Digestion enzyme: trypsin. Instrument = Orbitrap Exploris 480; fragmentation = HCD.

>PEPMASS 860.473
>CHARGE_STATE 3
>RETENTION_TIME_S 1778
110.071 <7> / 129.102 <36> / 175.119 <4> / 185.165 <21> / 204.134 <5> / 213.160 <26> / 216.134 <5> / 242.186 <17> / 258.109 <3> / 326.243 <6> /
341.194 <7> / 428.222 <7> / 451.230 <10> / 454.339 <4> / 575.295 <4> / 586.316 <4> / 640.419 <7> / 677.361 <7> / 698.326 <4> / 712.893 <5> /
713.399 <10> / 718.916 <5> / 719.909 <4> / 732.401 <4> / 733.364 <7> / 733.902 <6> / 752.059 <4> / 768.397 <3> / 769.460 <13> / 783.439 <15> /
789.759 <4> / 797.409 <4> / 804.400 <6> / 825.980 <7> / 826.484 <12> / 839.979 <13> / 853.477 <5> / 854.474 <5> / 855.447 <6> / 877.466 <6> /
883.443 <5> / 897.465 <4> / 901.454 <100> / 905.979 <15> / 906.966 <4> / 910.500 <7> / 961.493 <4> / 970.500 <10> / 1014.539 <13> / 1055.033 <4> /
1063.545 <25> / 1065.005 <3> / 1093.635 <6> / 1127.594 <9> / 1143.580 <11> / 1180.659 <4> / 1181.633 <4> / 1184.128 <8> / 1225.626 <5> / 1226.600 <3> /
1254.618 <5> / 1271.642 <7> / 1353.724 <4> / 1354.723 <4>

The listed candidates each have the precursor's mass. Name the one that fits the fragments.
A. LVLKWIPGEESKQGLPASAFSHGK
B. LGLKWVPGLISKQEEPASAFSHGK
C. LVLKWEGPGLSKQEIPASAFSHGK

Answer: C
The b and y ion matches total 19 for A, 9 for B and 27 for C.

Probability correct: 99%
Ion assignments: H immonium 110.071; y1-H2O 129.102; a2 185.165; y2 204.134; b2 213.160; int. SK 216.134; int. LK 242.186; int. QE 258.109; b3 326.243; y3 341.194; y4 428.222; y9++ 451.230; b4 454.339; y5 575.295; b5 640.419; b13++ 718.916; y7 733.364; y21+++ 752.059; b6 769.460; b14++ 783.439; y22+++ 789.759; y8 804.400; b7 826.484; b15++ 839.979; p-H2O+++ 854.474; y17++ 877.466; y9-H2O 883.443; y18-NH3++ 897.465; y9 901.454; y18++ 905.979; y19-H2O++ 961.493; y19++ 970.500; y10 1014.539; y20-NH3++ 1055.033; y20++ 1063.545; b10 1093.635; y21++ 1127.594; y11 1143.580; y22++ 1184.128; y12-NH3 1254.618; y12 1271.642